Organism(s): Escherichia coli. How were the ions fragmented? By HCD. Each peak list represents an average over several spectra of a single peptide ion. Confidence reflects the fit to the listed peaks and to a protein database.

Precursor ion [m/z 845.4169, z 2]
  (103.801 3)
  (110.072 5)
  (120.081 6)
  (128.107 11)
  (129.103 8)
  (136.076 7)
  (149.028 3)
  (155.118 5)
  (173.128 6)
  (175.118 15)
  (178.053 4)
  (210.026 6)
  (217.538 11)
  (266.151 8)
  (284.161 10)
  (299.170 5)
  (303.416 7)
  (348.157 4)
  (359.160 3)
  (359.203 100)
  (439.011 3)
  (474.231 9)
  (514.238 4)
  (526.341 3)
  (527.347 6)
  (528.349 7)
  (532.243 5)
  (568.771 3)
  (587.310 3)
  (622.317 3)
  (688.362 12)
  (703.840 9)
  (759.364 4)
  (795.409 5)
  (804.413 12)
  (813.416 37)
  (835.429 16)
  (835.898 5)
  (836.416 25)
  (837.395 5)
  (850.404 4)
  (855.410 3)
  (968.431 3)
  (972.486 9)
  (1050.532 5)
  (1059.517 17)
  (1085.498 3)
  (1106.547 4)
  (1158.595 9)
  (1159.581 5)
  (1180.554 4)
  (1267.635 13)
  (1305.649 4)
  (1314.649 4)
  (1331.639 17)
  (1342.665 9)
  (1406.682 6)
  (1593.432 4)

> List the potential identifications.
(+42.01)-LQTM(+15.99)VSHFTIDPSR
Estimated confidence: high

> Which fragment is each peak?
  110.072 imm(H)
  120.081 imm(F)
  128.107 a1
  175.118 y1
  266.151 b2-H2O
  284.161 b2
  348.157 int TM(+15.99)V
  359.203 y3
  474.231 y4
  514.238 b4-H2O
  532.243 b4
  587.310 y5
  688.362 y6
  703.840 y12++
  759.364 y13-NH3++
  813.416 precursor-CH4SO++
  835.429 y7
  836.416 precursor-H2O++
  837.395 b7-H2O
  855.410 b7
  972.486 y8
  1059.517 y9
  1085.498 b9-H2O
  1158.595 y10
  1159.581 y10 iso1
  1267.635 b11-CH4SO
  1331.639 b11
  1342.665 y12-CH4SO
  1406.682 y12

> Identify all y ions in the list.
y1, y3, y4, y5, y6, y7, y8, y9, y10 and y12.

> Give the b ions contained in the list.
b2, b4, b7 and b11.